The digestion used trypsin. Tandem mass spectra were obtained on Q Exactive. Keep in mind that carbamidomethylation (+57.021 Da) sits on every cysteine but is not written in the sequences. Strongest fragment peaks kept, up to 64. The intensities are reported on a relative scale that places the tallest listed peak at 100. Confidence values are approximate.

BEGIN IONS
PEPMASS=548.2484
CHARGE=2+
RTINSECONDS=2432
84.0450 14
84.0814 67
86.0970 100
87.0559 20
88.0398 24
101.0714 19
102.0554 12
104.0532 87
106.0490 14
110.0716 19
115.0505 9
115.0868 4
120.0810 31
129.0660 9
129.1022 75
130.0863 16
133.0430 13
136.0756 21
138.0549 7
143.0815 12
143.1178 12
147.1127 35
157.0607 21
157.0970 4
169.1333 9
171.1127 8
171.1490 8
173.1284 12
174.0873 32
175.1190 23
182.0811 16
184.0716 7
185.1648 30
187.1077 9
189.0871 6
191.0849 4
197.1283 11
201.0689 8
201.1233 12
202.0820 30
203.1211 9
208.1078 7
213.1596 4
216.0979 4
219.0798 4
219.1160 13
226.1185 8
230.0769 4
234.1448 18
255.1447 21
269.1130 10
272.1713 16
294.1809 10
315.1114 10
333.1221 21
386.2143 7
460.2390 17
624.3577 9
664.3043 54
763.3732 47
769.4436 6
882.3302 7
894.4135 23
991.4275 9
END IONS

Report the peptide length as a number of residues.
9 residues.

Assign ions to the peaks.
175.1190 y1, 272.1713 y2, 386.2143 y3, 664.3043 y5, 763.3732 y6, 894.4135 y7, 202.0820 b2, 333.1221 b3, 255.1447 y2-NH3, 184.0716 b2-H2O, 315.1114 b3-H2O, 87.0559 a1, 174.0873 a2, 88.0398 immonium D, 104.0532 immonium M, 136.0756 immonium Y

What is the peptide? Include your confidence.
NSMVDYNPR
Reliability: high, 99%
Next best: none in contention